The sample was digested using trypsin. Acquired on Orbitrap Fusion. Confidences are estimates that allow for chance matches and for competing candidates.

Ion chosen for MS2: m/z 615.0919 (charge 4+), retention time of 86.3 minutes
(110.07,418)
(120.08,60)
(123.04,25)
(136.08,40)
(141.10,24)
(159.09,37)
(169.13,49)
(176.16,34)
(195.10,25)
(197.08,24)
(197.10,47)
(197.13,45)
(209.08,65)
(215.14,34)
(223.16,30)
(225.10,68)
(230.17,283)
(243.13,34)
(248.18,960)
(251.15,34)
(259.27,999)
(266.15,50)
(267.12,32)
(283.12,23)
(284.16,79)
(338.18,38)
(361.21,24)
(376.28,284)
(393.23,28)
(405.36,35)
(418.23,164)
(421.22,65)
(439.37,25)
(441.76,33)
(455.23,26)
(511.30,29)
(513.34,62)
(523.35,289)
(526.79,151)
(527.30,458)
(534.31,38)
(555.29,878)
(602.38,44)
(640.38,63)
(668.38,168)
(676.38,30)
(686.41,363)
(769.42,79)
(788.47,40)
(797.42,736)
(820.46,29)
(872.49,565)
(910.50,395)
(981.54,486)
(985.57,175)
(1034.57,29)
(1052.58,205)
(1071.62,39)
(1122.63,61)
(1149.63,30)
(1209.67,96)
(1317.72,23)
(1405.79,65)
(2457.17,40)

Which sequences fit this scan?
(+229.16)-MGHIELAAPVSHIWYFK(+229.16) (prob. 0.99)

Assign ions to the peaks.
{"110.07": "Imm-H", "120.08": "Imm-F", "136.08": "Imm-Y", "159.09": "Imm-W", "169.13": "PV-CO internal", "197.10": "SH-CO internal", "197.13": "PV internal", "215.14": "IE-CO internal", "223.16": "HI-CO internal", "225.10": "SH internal", "230.17": "whole tag", "243.13": "IE internal", "251.15": "HI internal", "266.15": "PVS-H2O internal", "284.16": "PVS internal", "338.18": "SHI internal", "361.21": "b1", "376.28": "y1", "418.23": "b2", "421.22": "PVSH internal", "523.35": "y2", "526.79": "b8²⁺", "527.30": "a3", "534.31": "PVSHI internal", "555.29": "b3", "640.38": "a4", "668.38": "b4", "686.41": "y3", "769.42": "a5", "797.42": "b5", "872.49": "y4", "910.50": "b6", "981.54": "b7", "985.57": "y5", "1034.57": "b8-H2O", "1052.58": "b8", "1122.63": "y6", "1149.63": "b9", "1209.67": "y7", "1317.72": "b11-H2O", "1405.79": "y9"}

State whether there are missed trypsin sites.
None were missed.

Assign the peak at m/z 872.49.
m/z 872.49 is labelled y4, which refers to the last 4 residues (WYFK), charge 1+.